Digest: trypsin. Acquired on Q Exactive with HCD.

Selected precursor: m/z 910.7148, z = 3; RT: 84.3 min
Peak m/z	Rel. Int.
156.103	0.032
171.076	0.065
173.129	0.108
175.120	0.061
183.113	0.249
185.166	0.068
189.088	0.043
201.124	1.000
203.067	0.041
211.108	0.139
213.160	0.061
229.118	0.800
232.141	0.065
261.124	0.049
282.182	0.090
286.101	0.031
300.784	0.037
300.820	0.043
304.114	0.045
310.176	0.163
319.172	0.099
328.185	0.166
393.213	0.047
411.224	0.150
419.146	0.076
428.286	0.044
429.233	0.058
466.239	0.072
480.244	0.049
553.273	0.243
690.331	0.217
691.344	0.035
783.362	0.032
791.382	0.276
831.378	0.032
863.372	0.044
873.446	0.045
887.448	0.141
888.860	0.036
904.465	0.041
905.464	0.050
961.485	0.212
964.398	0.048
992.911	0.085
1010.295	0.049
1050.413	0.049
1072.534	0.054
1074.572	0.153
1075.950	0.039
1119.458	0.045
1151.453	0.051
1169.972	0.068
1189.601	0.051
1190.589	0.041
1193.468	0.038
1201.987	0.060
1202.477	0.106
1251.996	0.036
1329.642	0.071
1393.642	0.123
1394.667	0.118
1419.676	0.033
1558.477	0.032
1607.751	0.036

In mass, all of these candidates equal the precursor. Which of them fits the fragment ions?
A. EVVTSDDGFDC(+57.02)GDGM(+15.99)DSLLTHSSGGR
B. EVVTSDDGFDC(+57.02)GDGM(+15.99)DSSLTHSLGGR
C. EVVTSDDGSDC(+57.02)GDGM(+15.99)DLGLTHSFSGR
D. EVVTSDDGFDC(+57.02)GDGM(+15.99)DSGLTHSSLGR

The answer is EVVTSDDGSDC(+57.02)GDGM(+15.99)DLGLTHSFSGR, option C. Totals of matched b and y ions: 10 for A, 10 for B, 22 for C and 11 for D.

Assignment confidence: 99%
Ions assigned: 171.076 TS-H2O internal, 175.120 y1, 189.088 TS internal, 201.124 a2, 203.067 SD internal, 211.108 b2-H2O, 229.118 b2, 232.141 y2, 286.101 TSD-H2O internal, 304.114 TSD internal, 310.176 b3-H2O, 319.172 y3, 328.185 b3, 411.224 b4-H2O, 429.233 b4, 466.239 y4, 553.273 y5, 690.331 y6, 783.362 y15++, 791.382 y7, 863.372 y16++, 887.448 y8-NH3, 904.465 y8, 961.485 y9, 964.398 y18++, 992.911 y19++, 1050.413 y20++, 1074.572 y10, 1119.458 y22-CH4SO++, 1151.453 y22++, 1169.972 y23-CH4SO++, 1189.601 y11, 1193.468 y23-NH3++, 1201.987 y23++, 1393.642 y13